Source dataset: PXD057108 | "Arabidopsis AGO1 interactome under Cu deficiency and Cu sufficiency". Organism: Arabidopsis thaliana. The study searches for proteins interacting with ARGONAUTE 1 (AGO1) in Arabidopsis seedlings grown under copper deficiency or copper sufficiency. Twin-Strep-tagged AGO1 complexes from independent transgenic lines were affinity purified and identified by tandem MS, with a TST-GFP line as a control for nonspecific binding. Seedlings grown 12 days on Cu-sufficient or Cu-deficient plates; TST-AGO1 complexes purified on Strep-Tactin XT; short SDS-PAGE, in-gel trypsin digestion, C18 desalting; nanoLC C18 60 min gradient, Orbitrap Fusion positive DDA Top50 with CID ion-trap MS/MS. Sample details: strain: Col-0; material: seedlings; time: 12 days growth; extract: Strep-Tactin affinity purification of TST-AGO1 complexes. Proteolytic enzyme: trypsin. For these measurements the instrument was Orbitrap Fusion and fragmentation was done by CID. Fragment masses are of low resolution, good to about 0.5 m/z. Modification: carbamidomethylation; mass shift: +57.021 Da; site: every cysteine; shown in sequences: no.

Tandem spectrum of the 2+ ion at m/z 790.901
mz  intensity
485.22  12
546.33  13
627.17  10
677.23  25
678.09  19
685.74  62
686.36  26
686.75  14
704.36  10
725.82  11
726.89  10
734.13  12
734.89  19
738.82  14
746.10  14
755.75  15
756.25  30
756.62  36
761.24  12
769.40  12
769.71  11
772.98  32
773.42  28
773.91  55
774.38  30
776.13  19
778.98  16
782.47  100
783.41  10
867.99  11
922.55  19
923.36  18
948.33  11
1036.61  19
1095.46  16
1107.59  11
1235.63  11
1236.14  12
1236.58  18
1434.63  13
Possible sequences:
  GSYRELSEIAEQAK (90%)
Theoretical neutral mass: 1579.7842 Da | Share of listed intensity explained: 7% | Backbone bonds with an ion: 4 of 13 | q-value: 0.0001 | Residues the ladder does not order: G1-E8, A10-E11, Q12-A13
Identified fragments:
546.33: y5
922.55: b8
1235.63: b11
1434.63: b13